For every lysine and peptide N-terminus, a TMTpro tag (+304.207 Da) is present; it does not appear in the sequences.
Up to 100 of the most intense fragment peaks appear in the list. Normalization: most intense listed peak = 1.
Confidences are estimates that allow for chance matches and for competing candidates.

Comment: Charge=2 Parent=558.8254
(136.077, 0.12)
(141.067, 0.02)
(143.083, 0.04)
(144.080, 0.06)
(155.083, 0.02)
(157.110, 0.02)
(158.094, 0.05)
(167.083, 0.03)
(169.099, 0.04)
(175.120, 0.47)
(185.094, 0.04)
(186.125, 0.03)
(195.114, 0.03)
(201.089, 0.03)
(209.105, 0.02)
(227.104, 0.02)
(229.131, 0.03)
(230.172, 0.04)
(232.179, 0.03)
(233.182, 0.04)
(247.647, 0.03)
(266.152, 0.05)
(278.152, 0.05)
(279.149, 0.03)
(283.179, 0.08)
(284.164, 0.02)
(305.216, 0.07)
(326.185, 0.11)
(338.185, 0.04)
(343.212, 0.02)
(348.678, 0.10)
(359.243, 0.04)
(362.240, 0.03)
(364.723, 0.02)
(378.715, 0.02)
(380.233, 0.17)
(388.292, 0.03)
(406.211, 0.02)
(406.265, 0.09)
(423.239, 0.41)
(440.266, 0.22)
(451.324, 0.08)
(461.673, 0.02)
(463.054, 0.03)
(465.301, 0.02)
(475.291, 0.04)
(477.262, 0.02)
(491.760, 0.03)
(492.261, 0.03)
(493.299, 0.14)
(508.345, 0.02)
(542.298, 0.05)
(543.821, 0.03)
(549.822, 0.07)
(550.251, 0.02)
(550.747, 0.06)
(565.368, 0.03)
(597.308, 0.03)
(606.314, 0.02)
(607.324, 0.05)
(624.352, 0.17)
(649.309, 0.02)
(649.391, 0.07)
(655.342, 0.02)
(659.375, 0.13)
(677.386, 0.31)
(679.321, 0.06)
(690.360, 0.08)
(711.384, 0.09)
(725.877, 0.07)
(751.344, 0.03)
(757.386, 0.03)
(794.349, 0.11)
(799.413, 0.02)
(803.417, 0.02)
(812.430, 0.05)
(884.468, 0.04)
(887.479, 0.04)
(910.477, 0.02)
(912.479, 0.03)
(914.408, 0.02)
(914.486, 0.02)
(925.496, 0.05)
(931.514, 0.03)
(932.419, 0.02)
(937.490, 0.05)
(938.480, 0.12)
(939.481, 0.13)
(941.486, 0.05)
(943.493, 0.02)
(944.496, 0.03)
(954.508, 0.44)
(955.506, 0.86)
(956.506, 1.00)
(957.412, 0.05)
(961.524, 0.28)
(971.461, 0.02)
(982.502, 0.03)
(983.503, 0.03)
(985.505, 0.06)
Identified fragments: {"y1": 175.120, "y4-NH3": 423.239, "b4": 677.386, "y4": 440.266, "y6": 624.352, "b2": 493.299, "b4-H2O": 659.375, "y3-NH3": 326.185, "y7": 711.384, "b1": 406.265, "a4": 649.391, "whole tag": 305.216, "p-H2O²⁺": 549.822, "internal-PPA": 266.152, "y1-NH3": 158.094, "y6-NH3": 607.324, "b2-H2O": 475.291, "y2-NH3": 229.131, "y3": 343.212, "y1-H2O": 157.110, "a2": 465.301}
Likeliest peptide: TSPSPPAR 99%
Mods: only the fixed ones
Formula: C42[13C]7H82N12[15N]2O15
Calculated monoisotopic mass: 1115.6260 Da
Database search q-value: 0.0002
Taxon: Mus musculus
Measured neutral mass: 1115.636 Da
Order not shown by the fragments: P3-S4, P6-A7

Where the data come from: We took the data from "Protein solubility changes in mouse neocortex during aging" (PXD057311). Sampled organism(s): Mus musculus. The proteins underwent trypsin digestion. Instrument: Orbitrap Exploris 480; fragmentation: HCD.